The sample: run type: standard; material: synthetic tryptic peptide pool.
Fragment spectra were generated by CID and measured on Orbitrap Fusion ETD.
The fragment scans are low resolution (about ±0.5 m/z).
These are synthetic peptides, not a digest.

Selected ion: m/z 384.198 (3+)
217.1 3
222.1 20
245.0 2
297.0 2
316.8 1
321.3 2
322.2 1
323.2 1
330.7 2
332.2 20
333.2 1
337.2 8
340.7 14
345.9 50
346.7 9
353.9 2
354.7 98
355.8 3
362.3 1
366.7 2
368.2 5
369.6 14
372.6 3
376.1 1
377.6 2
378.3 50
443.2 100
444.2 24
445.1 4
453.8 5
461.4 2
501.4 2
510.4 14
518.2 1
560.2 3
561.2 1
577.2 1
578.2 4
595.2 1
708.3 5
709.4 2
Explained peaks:
* 217.1 = a2
* 222.1 = y4(2+)
* 245.0 = b2
* 340.7 = y9(3+)
* 345.9 = y3 or b6-H2O(2+)
* 354.7 = b6(2+)
* 378.3 = prec-H2O(3+)
* 443.2 = y4
* 444.2 = y4 isotope
* 453.8 = y8(2+)
* 510.4 = y9(2+) or b4
* 708.3 = b6
* 709.4 = b6 isotope
Interpretation: MLHQPTPGNR
Probability: 90%
Modified residues: none
Calculated monoisotopic mass: 1149.5713 Da
Bonds covered: 3 of 9
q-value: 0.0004